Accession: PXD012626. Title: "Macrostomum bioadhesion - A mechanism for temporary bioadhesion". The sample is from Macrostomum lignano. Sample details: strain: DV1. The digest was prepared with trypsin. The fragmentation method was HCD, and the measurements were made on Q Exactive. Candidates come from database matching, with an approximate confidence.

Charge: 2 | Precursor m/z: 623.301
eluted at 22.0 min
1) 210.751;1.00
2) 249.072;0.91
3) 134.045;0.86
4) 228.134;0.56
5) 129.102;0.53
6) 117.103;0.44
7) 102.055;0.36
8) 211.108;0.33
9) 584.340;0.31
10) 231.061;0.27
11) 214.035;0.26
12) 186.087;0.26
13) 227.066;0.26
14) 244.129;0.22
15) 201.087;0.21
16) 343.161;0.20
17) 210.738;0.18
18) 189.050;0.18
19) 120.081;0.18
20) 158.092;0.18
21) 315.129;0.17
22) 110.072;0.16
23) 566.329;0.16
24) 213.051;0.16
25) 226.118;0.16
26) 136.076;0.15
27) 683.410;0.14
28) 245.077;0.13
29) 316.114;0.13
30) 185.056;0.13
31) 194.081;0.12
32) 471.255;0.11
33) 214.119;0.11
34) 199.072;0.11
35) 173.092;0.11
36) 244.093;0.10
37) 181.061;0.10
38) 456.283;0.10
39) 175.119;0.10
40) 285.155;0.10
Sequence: VQDKIVNAEDD, secure
PTMs: none; Formula: C51H84N14O22; Monoisotopic mass: 1244.5885 Da; Matched intensity: 46%; Backbone bonds with an ion: 7 of 10; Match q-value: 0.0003; Neutral mass: 1244.587 Da
Peak annotations:
mz,ion
134.045,y1
249.072,y2
228.134,b2
343.161,b3
471.255,b4
584.340,b5
683.410,b6
231.061,y2-18
211.108,b2-17
566.329,b5-18
285.155,VNA internal
315.129,NAE internal
316.114,AED internal
456.283,DKIV internal
102.055,immonium E